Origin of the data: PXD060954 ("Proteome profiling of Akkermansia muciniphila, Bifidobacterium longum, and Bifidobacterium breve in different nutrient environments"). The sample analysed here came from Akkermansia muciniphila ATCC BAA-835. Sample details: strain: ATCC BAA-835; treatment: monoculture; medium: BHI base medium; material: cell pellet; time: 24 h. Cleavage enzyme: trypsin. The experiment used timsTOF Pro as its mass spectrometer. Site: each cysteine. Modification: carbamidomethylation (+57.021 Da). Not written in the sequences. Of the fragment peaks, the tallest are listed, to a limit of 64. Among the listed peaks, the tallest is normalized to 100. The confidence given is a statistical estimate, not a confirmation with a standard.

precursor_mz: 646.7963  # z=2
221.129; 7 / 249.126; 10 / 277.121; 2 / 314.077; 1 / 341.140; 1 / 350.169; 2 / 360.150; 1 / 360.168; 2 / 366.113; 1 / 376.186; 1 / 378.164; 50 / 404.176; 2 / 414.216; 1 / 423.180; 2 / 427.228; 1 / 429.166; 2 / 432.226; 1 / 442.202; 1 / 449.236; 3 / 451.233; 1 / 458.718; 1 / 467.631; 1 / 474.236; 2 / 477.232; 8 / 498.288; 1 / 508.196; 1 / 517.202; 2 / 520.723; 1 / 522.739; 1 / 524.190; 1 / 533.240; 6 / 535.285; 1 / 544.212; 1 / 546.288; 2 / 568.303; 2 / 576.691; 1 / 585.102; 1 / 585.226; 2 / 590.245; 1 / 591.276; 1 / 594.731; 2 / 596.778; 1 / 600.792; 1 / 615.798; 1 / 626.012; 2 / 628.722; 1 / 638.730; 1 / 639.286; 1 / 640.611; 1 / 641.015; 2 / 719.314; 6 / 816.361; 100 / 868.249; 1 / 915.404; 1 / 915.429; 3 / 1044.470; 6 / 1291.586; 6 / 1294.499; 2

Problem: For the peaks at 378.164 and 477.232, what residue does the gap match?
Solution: The match is valine (V): gap 99.068, residue mass 99.068.

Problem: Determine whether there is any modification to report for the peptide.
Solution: None.

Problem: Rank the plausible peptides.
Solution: TFEVPADWDGR [99%]

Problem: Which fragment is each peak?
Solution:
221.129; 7 a(2) / 249.126; 10 b(2) / 277.121; 2 ? / 314.077; 1 ? / 341.140; 1 ? / 350.169; 2 a(3) / 360.150; 1 b(3)-18 / 360.168; 2 ? / 366.113; 1 ? / 376.186; 1 int FEV / 378.164; 50 b(3) / 404.176; 2 ? / 414.216; 1 ? / 423.180; 2 ? / 427.228; 1 ? / 429.166; 2 ? / 432.226; 1 ? / 442.202; 1 ? / 449.236; 3 a(4) / 451.233; 1 ? / 458.718; 1 ? / 467.631; 1 ? / 474.236; 2 ? / 477.232; 8 b(4) / 498.288; 1 ? / 508.196; 1 ? / 517.202; 2 ? / 520.723; 1 ? / 522.739; 1 y(9)^2 / 524.190; 1 ? / 533.240; 6 y(4) / 535.285; 1 ? / 544.212; 1 ? / 546.288; 2 ? / 568.303; 2 ? / 576.691; 1 ? / 585.102; 1 ? / 585.226; 2 int PADWD / 590.245; 1 ? / 591.276; 1 ? / 594.731; 2 ? / 596.778; 1 ? / 600.792; 1 ? / 615.798; 1 ? / 626.012; 2 ? / 628.722; 1 ? / 638.730; 1 ? / 639.286; 1 ? / 640.611; 1 ? / 641.015; 2 ? / 719.314; 6 y(6) / 816.361; 100 y(7) / 868.249; 1 ? / 915.404; 1 ? / 915.429; 3 y(8) / 1044.470; 6 y(9) / 1291.586; 6 ? / 1294.499; 2 ?

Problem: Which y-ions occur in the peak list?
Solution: y4, y6, y7, y8 and y9.

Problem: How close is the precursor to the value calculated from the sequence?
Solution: The m/z should be 646.7989 in theory, so the error is -4.1 ppm.

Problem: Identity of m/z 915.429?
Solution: Peak at m/z 915.429, assigned y(8): the last 8 residues (VPADWDGR), charge 1+.